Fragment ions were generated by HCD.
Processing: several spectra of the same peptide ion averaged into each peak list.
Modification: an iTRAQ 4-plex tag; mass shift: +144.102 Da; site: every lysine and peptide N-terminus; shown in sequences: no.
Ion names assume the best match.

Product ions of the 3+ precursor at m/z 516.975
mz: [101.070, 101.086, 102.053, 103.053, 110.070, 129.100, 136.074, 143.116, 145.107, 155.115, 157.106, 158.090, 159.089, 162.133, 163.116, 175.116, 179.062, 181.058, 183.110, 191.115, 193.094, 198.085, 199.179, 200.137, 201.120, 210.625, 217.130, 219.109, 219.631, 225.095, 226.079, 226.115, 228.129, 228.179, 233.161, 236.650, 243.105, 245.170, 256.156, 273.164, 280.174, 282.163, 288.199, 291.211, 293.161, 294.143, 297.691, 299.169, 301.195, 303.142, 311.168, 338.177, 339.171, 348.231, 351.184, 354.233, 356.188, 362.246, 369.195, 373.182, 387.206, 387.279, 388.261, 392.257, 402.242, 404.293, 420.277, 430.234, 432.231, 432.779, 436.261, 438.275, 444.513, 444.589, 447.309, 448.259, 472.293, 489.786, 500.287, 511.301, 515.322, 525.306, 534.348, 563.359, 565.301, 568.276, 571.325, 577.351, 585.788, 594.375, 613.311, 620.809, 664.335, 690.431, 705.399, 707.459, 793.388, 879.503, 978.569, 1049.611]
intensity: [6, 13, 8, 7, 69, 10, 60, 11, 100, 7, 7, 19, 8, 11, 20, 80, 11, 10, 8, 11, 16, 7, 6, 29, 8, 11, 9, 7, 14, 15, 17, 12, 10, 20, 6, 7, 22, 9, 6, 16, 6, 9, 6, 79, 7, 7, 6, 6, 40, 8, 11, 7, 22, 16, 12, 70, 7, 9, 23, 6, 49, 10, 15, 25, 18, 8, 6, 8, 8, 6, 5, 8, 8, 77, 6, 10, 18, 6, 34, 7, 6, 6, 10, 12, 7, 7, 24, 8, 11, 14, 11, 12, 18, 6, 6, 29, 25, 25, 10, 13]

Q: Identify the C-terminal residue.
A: Residue: arginine (R).

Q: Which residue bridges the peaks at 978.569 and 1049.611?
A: Difference 71.042, in line with alanine (A) (residue mass 71.037).

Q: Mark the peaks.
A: 101.070 (imm(Q)), 145.107 (intact tag), 157.106 (y1-H2O), 158.090 (y1-NH3), 175.116 (y1), 228.129 (internal-AVG), 245.170 (a1), 273.164 (b1), 297.691 (y3++), 299.169 (internal-NIA), 354.233 (y4++), 369.195 (b2-H2O), 387.206 (b2), 447.309 (y2), 472.293 (a3), 489.786 (y7++), 500.287 (b3), 525.306 (y8++), 571.325 (b4), 577.351 (y3-NH3), 594.375 (y3), 690.431 (y4-NH3), 707.459 (y4), 879.503 (y6), 978.569 (y7), 1049.611 (y8)

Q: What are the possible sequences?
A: QNIAVGDIFKR
Certainty: 0.99
Alternatives: none close

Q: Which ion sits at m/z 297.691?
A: mz=297.691; ion=y3++; description=the last 3 residues (FKR), charge 2+

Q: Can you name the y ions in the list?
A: y1, y2, y3, y4, y6, y7 and y8.